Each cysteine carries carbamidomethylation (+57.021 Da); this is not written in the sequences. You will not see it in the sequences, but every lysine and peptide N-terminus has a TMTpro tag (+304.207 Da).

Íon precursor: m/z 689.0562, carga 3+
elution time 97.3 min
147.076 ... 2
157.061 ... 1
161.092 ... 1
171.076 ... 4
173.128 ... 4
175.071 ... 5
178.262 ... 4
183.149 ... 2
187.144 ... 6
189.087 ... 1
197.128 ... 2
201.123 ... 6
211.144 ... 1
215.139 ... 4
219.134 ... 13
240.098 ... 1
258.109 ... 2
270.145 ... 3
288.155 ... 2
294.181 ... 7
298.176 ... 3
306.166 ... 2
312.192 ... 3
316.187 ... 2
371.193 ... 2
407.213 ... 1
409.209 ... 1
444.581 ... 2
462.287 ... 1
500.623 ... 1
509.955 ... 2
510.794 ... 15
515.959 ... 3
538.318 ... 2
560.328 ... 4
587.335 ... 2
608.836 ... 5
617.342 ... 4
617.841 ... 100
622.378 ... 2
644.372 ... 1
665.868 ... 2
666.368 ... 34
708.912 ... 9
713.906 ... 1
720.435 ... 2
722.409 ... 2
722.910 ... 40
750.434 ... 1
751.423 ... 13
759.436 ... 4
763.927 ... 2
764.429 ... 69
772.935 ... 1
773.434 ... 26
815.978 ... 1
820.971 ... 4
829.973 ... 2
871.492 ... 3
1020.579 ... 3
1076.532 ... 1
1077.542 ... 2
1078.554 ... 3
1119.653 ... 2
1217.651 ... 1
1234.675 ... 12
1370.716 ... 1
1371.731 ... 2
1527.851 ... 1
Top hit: YRIPADVDPLTITSSL
Confidence: secure
PTMs: only the fixed ones
Formula: C87[13C]7H154N20[15N]2O29
Mass error: +1.9 ppm
Bond coverage: 9 of 15
Source protein: Alpha-crystallin B chain (Cryab, P23927)
Measured neutral mass: 2064.147 Da
Order not shown by the fragments: Y1-D6, S15-L16
Ions assigned: internal SS-CO (147.076), internal SS-H2O (157.061), internal TS-CO (161.092), internal TS-H2O (171.076), internal SS (175.071), internal IP-CO (183.149), internal LT-CO (187.144), internal TS (189.087), internal LT-H2O (197.128), y2-H2O (201.123), internal IP (211.144), internal LT (215.139), y2 (219.134), y3-H2O (288.155), internal PLT-H2O (294.181), internal TIT-H2O (298.176), y3 (306.166), internal PLT (312.192), internal TIT (316.187), y4 (407.213), b6++ (510.794), b7++ (560.328), b8-H2O++ (608.836), b8++ (617.841), b9++ (666.368), b10-H2O++ (713.906), b3-NH3 (720.435), b10++ (722.910), b11-H2O++ (764.429), b11++ (773.434), b12-H2O++ (820.971), b12++ (829.973), b13-H2O++ (871.492), b6 (1020.579), b7 (1119.653), b8-NH3 (1217.651), b8 (1234.675), b11-H2O (1527.851)

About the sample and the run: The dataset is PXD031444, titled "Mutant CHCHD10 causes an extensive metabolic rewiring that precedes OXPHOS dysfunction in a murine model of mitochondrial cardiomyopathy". Sampled organism(s): Mus musculus. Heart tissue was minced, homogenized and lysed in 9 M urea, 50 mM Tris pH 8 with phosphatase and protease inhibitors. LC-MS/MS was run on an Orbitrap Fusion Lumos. Conditions of this sample: material: heart. Protease for the digest: trypsin. Data were collected with HCD fragmentation on Orbitrap Fusion Lumos.